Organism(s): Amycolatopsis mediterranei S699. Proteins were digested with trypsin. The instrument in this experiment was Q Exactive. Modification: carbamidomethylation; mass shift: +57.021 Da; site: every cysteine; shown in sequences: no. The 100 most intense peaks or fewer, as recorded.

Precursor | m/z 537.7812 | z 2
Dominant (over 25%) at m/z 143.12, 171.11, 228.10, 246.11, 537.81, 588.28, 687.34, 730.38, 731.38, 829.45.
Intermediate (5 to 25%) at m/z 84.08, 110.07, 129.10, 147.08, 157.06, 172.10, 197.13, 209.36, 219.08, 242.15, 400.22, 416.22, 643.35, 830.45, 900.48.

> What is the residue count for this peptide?
Number of residues: 11.

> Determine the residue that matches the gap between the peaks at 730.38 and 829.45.
The separation is 99.07, consistent with valine (V) at residue mass 99.07.

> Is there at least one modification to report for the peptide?
None.

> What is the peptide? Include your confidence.
- SSAVSSRPVNA	confident, 99%

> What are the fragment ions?
143.12: int(AV-CO); 147.08: a2; 157.06: b2-H2O; 171.11: int(AV); 197.13: int(PV); 228.10: b3-H2O; 246.11: b3; 400.22: y4; 643.35: y6; 730.38: y7; 731.38: y7 isotope; 829.45: y8; 830.45: y8 isotope; 900.48: y9

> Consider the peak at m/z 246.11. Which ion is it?
Peak at m/z 246.11, assigned b3: the first 3 residues (SSA), charge 1+.